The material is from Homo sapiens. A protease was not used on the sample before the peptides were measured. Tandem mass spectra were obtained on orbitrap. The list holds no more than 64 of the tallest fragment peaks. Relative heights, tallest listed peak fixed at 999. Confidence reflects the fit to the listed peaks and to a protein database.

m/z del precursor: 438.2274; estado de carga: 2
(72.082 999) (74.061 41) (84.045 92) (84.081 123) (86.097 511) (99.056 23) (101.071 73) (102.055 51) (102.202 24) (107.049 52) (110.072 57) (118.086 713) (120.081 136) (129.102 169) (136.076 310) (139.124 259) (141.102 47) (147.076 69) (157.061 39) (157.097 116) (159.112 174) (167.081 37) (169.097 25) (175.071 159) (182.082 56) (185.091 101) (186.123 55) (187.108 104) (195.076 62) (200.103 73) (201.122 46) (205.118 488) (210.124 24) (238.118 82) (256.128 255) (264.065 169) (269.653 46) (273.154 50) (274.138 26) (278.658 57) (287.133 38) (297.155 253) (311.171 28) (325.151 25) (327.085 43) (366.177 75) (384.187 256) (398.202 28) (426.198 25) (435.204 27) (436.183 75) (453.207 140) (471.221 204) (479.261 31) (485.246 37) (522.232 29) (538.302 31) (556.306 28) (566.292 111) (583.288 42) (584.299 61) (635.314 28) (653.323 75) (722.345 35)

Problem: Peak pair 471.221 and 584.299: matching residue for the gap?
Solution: The interval measures 113.078 and matches leucine or isoleucine (L/I), residue mass 113.084.

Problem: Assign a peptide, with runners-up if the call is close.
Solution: SPAQSISSV (confidence 0.99)

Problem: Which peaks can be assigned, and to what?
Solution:
72.08: immonium V
118.09: y(1)
86.10: immonium L/I
205.12: y(2)
384.19: b(4)
256.13: b(3)
297.16: int PAQ
471.22: b(5)
175.07: int SS
453.21: b(5)-H2O
157.10: a(2)
566.29: b(6)-H2O
187.11: y(2)-H2O
185.09: b(2)
84.05: immonium Q-NH3
238.12: b(3)-H2O
366.18: b(4)-H2O
653.32: b(7)-H2O
200.10: int AQ
101.07: immonium Q
147.08: int SS-CO
584.30: b(6)
141.10: int PA-CO
201.12: int SI
157.06: int SS-H2O
287.13: int AQS
167.08: b(2)-H2O
556.31: a(6)
274.14: y(3)-H2O
169.10: int PA